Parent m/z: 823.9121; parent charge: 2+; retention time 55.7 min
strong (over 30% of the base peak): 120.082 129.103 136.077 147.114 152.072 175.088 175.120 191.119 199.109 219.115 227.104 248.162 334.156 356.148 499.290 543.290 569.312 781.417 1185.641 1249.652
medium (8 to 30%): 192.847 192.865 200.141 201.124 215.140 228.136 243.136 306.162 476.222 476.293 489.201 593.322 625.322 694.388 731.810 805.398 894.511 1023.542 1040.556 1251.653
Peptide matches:
1. SFYPEE[Methyl]VSSM[Oxidation]VLTK (prob. 0.30)
Ions assigned: {"y1": 147.114, "y2": 248.162, "y6": 694.388, "y7": 781.417, "y9": 1023.542, "y11": 1249.652, "y11 2+": 625.322, "y1-H2O": 129.103, "y11-CH4SO": 1185.641, "y11-CH4SO 2+": 593.322, "immonium F": 120.082, "immonium Y": 136.077}

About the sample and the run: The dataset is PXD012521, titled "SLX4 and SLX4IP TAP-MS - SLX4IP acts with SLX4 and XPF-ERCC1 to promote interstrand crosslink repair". Sample origin: Homo sapiens. Sample conditions: strain: HEK293T; material: cells; genotype: stable expression of C-terminal SFB-tagged SLX4IP; treatment: untreated; extract: tandem affinity purification (streptavidin and S-protein beads). The protease here was trypsin. The fragmentation method was HCD, and the measurements were made on Q Exactive.